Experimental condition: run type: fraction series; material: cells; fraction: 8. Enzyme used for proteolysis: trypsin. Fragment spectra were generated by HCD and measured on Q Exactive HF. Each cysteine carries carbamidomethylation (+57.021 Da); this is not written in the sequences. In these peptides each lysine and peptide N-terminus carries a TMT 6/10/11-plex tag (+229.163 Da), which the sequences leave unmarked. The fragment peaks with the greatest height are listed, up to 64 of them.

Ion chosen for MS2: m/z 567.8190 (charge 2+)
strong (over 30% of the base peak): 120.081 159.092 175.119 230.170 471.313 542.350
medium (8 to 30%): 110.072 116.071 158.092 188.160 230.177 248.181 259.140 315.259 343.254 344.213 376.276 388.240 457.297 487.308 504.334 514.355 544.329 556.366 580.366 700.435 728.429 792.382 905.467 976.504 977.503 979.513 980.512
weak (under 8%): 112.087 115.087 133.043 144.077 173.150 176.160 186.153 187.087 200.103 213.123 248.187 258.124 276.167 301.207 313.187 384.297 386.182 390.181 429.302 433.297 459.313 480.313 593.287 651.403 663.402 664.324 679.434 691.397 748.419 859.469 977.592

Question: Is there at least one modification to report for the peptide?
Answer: No, none to report.

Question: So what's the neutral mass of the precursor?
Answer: M = (m/z − 1.00728) × 2 = 1133.623 Da.

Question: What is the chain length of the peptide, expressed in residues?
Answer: Number of residues: 7.

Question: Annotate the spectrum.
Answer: y1 +R 175.119, y2 +T 276.167, y4 +WM 593.287, y5 +A 664.324, y6 +Q 792.382, b1 +L 343.254, b2 +Q 471.313, b3 +A 542.350, b4 +W 728.429, b5 +M 859.469, y1-NH3 158.092, y2-NH3 259.140, y3-NH3 390.181, a1 315.259, a3 514.355, a4 700.435, internal QAW 386.182, immonium R-NH3 112.087, immonium W 159.092, whole tag 230.170

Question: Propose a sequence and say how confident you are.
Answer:
* LQAWMTR: 0.99